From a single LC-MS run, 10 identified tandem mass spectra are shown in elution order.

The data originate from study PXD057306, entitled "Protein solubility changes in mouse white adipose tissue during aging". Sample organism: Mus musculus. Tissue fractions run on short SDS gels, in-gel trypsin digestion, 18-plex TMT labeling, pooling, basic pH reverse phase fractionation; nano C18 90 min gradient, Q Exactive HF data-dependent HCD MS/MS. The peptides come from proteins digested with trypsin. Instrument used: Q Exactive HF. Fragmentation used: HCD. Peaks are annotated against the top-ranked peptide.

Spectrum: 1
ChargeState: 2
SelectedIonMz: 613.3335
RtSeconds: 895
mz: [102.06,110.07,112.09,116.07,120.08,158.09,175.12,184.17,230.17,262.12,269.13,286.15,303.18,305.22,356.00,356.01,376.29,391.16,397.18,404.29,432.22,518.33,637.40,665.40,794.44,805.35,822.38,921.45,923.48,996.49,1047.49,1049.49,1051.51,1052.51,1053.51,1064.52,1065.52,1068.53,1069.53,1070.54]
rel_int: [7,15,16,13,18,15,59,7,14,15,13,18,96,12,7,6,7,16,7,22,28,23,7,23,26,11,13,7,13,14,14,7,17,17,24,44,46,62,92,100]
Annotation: y2 at 303.18 | y1 at 175.12 | y3 at 432.22 | b4 at 794.44 | b2 at 518.33 | b3 at 665.40 | b1 at 404.29 | y2-NH3 at 286.15 | Imm-F at 120.08 | int(NFE) at 391.16 | Imm-R-NH3 at 112.09 | y1-NH3 at 158.09 | y6 at 822.38 | b5 at 923.48 | cleaved tag at 305.22 | y6-NH3 at 805.35 | a1 at 376.29 | Imm-E at 102.06 | a3 at 637.40
Putative IDs:
- [TMTpro]-VNFEEQR, very high
Calculated monoisotopic mass: 1224.6423 Da
Error: +8.2 ppm
Bonds covered: 6 of 6
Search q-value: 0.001
Protein: Signal transducer and activator of transcription (Stat2, Q3UDU1)
Location: 680-686

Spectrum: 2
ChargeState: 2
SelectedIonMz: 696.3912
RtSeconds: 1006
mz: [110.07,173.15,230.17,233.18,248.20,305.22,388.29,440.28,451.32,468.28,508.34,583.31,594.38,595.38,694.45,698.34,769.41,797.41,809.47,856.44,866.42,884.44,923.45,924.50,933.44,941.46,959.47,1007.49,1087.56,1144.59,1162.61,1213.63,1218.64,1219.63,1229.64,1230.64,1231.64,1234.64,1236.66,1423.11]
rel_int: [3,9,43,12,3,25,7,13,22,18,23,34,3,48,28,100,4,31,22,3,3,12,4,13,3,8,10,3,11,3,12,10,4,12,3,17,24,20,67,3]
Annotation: b3 at 698.34 | y3 at 595.38 | b2 at 583.31 | b4 at 797.41 | y4 at 694.45 | cleaved tag at 305.22 | y2 at 508.34 | y5 at 809.47 | y1 at 451.32 | b1 at 468.28 | y6 at 924.50 | a1 at 440.28 | b5 at 884.44 | b6 at 941.46 | a4 at 769.41 | b6-H2O at 923.45 | a5 at 856.44 | b5-H2O at 866.42
Putative IDs:
- [TMTpro]-YDDVSGK[TMTpro], very high
Calculated monoisotopic mass: 1390.7589 Da
Error: +6.4 ppm
Bonds covered: 6 of 6
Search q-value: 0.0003
Protein: Teneurin-4 (Tenm4, Q3UHK6)
Location: 2112-2118

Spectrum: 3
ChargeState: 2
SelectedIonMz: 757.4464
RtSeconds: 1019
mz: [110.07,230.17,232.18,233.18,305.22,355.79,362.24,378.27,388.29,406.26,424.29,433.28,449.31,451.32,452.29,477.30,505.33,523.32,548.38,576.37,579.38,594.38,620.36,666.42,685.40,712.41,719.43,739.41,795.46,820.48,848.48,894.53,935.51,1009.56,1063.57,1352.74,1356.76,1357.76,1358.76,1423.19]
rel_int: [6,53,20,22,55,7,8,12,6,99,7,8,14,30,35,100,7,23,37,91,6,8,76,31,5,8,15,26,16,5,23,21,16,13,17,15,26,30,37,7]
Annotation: b1 at 406.26 | b3 at 620.36 | cleaved tag at 305.22 | y3 at 666.42 | y1 at 451.32 | b5 at 848.48 | y5 at 894.53 | b7 at 1063.57 | y4 at 795.46 | b6 at 935.51 | b4 at 719.43 | y6 at 1009.56 | a1 at 378.27 | b2 at 505.33 | y2 at 579.38 | a5 at 820.48
Putative IDs:
- [TMTpro]-TVDVESQK[TMTpro], very high
Calculated monoisotopic mass: 1512.8645 Da
Error: +9.1 ppm
Bonds covered: 7 of 7
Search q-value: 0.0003
Protein: Integrator complex assembly factor WDR73 (Wdr73, Q9CWR1)
Location: 160-167

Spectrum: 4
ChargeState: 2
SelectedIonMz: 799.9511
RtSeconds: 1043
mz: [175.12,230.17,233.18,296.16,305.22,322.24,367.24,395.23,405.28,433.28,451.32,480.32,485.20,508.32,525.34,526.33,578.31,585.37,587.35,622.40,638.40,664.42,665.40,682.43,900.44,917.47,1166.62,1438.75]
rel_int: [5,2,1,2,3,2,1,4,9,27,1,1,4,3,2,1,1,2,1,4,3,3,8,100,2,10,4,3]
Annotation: y6 at 682.43 | b1 at 433.28 | b6 at 917.47 | a1 at 405.28 | y6-NH3 at 665.40 | y1 at 175.12 | y11 at 1166.62 | int(PGNTD) at 485.20 | int(PPTV) at 395.23 | int(PPTVI) at 508.32 | cleaved tag at 305.22 | y6-H2O at 664.42 | b6-NH3 at 900.44 | int(PPT) at 296.16 | y5 at 585.37 | b3 at 587.35
Putative IDs:
- [TMTpro]-QPGNTDPPTVIR, high
Calculated monoisotopic mass: 1597.8749 Da
Error: +8.0 ppm
Bonds covered: 5 of 11
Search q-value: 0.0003
Protein: Low-density lipoprotein receptor-related protein 2 (Lrp2, A2ARV4)
Location: 2307-2318

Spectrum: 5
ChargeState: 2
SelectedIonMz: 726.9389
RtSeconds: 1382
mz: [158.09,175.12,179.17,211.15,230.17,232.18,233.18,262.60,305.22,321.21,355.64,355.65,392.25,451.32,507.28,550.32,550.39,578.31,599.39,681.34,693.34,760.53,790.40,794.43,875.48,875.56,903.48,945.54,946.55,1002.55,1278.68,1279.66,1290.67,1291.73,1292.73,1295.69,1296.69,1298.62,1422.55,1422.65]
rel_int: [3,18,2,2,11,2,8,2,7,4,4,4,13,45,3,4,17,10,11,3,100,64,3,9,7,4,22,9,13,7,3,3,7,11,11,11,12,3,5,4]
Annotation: b4 at 693.34 | y4 at 760.53 | y1 at 451.32 | b6 at 903.48 | y2 at 550.39 | b1 at 392.25 | b3 at 578.31 | cleaved tag at 305.22 | b7 at 1002.55 | a6 at 875.48 | y5 at 875.56 | a3 at 550.32 | b5 at 790.40 | int(PL) at 211.15
Putative IDs:
- [TMTpro]-SGEDPLVK[TMTpro], very high
Calculated monoisotopic mass: 1451.8481 Da
Error: +10.4 ppm
Bonds covered: 6 of 7
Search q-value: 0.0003

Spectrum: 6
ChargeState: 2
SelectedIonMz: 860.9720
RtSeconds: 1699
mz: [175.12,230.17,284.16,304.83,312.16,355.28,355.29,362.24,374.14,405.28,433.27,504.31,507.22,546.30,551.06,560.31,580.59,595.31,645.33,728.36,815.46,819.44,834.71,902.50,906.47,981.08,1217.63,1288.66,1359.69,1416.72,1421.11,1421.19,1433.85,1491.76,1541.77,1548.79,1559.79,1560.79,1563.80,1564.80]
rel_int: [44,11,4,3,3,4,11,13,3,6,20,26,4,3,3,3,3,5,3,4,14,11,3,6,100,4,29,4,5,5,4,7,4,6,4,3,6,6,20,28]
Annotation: y8 at 906.47 | y1 at 175.12 | y11 at 1217.63 | b3 at 504.31 | b2 at 433.27 | b6 at 815.46 | b1 at 362.24 | y7 at 819.44 | b7 at 902.50 | a2 at 405.28 | y13 at 1359.69 | int(PVDSPV) at 595.31 | int(SPV) at 284.16 | y12 at 1288.66 | y4-NH3 at 507.22 | int(PVD) at 312.16 | int(PVVYAD) at 645.33
Putative IDs:
- [TMTpro]-GAAPVDSPVVYADR, high
Calculated monoisotopic mass: 1719.9116 Da
Error: +10.3 ppm
Bonds covered: 6 of 13
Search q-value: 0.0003
Protein: LIM and cysteine-rich domains protein 1 (Lmcd1, Q8VEE1)
Location: 248-261

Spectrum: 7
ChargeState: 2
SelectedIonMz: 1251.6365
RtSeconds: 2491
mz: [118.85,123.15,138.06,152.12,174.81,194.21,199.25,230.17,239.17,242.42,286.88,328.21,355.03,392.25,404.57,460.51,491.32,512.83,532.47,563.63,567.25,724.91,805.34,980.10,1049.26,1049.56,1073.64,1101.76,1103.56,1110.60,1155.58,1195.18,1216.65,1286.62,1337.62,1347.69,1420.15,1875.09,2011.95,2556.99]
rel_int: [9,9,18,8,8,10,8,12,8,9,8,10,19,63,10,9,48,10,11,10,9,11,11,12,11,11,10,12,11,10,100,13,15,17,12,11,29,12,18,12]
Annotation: y11 at 1155.58 | b1 at 392.25 | b2 at 491.32 | y18 at 2011.95 | y12 at 1286.62 | b8 at 1216.65 | b7 at 1103.56 | b9 at 1347.69
Putative IDs:
- [TMTpro]-SVPQEEEIMPPSSLPSNNSR, high
Calculated monoisotopic mass: 2501.2393 Da
Error: +7.7 ppm
Bonds covered: 5 of 19
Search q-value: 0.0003
Protein: Fragile X messenger ribonucleoprotein 1 (Fmr1, P35922)
Location: 325-344

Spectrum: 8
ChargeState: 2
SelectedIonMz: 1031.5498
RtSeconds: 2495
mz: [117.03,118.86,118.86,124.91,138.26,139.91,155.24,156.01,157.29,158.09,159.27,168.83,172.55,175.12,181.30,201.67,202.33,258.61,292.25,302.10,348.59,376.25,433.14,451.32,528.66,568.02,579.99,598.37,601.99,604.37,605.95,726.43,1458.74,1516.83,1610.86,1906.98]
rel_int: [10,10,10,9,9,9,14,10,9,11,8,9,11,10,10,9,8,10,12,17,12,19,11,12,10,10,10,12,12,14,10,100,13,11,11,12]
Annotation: y7 at 726.43 | b1 at 376.25 | b3 at 604.37 | y13 at 1458.74 | y5 at 598.37 | y1-NH3 at 158.09 | y1 at 175.12
Putative IDs:
- [TMTpro]-AVEVDQQFDGAPVQVR, high
Calculated monoisotopic mass: 2061.0816 Da
Error: +1.7 ppm
Bonds covered: 5 of 15
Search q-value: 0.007
Protein: Advillin (Avil, O88398)
Location: 460-475

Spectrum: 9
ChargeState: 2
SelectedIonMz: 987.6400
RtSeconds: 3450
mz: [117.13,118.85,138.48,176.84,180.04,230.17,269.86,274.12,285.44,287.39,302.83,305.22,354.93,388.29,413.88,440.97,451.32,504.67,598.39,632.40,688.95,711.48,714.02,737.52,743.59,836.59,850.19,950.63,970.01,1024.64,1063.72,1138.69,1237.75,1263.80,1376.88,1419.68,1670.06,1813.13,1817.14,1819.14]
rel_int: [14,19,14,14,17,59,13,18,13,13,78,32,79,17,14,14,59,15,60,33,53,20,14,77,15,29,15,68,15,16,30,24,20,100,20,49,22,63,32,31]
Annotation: b6 at 1263.80 | b1 at 737.52 | b3 at 950.63 | y2 at 598.39 | y1 at 451.32 | b7 2+ at 688.95 | b6 2+ at 632.40 | cleaved tag at 305.22 | b4 at 1063.72 | b2 at 836.59 | y7 at 1138.69 | y3 at 711.48 | b7 at 1376.88 | y8 at 1237.75 | y6 at 1024.64
Putative IDs:
- [TMTpro]-K[TMTpro]VNLAELFK[TMTpro], very high
Calculated monoisotopic mass: 1973.2495 Da
Error: +8.1 ppm
Bonds covered: 7 of 8
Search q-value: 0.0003
Protein: Peroxiredoxin-5, mitochondrial (Prdx5, P99029)
Location: 71-79

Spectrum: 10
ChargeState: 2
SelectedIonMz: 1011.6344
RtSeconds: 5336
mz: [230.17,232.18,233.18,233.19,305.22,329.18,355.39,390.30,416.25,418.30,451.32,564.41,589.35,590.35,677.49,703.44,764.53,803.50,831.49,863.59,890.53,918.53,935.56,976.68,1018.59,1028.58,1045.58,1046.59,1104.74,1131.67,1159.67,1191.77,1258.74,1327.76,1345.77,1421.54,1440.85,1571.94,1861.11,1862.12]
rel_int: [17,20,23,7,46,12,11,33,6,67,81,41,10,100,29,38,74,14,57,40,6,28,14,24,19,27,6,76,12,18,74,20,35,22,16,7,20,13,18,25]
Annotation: b3 at 590.35 | y1 at 451.32 | b7 at 1046.59 | b8 at 1159.67 | y4 at 764.53 | b1 at 418.30 | b5 at 831.49 | cleaved tag at 305.22 | y2 at 564.41 | y5 at 863.59 | b4 at 703.44 | b9 at 1258.74 | a1 at 390.30 | y3 at 677.49 | b6 at 918.53 | b7-H2O at 1028.58 | y6 at 976.68 | b10-H2O at 1327.76 | y8 at 1191.77 | b11-H2O at 1440.85 | a7 at 1018.59 | a8 at 1131.67 | b10 at 1345.77 | a5 at 803.50 | b12 at 1571.94 | int(LQS) at 329.18 | y7 at 1104.74 | a6 at 890.53
Putative IDs:
- [TMTpro]-IGDLQSQIVSLLK[TMTpro], very high
Calculated monoisotopic mass: 2021.2382 Da
Error: +7.9 ppm
Bonds covered: 11 of 12
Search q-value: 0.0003
Protein: Collagen alpha-3(VI) chain (Col6a3, E9PWQ3)
Location: 1001-1013